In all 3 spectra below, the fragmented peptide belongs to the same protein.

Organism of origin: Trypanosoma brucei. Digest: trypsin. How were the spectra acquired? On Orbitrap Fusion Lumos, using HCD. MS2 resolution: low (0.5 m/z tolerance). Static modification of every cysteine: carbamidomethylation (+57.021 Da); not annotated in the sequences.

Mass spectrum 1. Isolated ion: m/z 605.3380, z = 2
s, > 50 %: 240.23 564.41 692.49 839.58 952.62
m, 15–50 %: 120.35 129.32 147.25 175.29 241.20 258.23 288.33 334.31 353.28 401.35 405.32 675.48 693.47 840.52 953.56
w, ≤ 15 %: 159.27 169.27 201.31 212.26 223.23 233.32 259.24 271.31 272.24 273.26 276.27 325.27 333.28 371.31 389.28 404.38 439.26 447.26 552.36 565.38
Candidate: EQLFQYLIR, secure
Matched peaks:
mz,ion
120.35,imm. F
175.29,y1
240.23,b2-H2O
258.23,b2
271.31,y2-NH3
288.33,y2
353.28,b3-H2O
371.31,b3
401.35,y3
564.41,y4
565.38,y4 iso1
675.48,y5-NH3
692.49,y5
693.47,y5 iso1
839.58,y6
840.52,y6 iso1
952.62,y7
953.56,y7 iso1

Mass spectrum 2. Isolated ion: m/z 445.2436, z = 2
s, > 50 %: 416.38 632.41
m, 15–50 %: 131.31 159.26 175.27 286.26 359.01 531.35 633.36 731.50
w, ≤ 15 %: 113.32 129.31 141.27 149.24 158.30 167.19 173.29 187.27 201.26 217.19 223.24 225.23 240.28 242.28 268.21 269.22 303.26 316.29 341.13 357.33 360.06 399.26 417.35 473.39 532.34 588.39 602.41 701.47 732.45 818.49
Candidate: ASVTDIQR, secure
Matched peaks:
mz,ion
141.27,b2-H2O
158.30,y1-NH3
159.26,b2
175.27,y1
240.28,b3-H2O
286.26,y2-NH3
303.26,y2
357.33,y6-H2O++
399.26,y3-NH3
416.38,y3
417.35,y3 iso1
531.35,y4
532.34,y4 iso1
632.41,y5
633.36,y5 iso1
731.50,y6
732.45,y6 iso1
818.49,y7

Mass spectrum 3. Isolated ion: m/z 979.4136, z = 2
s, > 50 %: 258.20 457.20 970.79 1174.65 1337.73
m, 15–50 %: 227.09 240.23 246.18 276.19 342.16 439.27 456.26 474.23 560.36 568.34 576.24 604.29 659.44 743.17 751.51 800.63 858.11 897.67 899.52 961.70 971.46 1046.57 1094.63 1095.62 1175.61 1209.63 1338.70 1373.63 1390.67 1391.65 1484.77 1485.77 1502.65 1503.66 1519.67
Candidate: QDDDFYSTRFDEYEK, secure
Matched peaks:
mz,ion
227.09,b2-NH3
258.20,y2-H2O
276.19,y2
342.16,b3-NH3
439.27,y3
456.26,b4-H2O
457.20,b4-NH3
474.23,b4
568.34,y4
604.29,b5-NH3
743.17,y11++
751.51,b12-H2O++
800.63,y12++
858.11,y13++
970.79,p-H2O++
1174.65,y9
1175.61,y9 iso1
1337.73,y10
1338.70,y10 iso1
1373.63,b11-NH3
1390.67,b11
1391.65,b11 iso1
1484.77,y11
1485.77,y11 iso1
1502.65,b12-NH3
1503.66,b12-NH3 iso1
1519.67,b12

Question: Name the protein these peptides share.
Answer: Complex 1 LYR protein domain-containing protein (Tb10.61.1790, Q388C0).

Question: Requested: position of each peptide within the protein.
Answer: EQLFQYLIR (421-429), QDDDFYSTRFDEYEK (447-461), ASVTDIQR (667-674).

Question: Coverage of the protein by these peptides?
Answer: Coverage 4% (32/713 residues).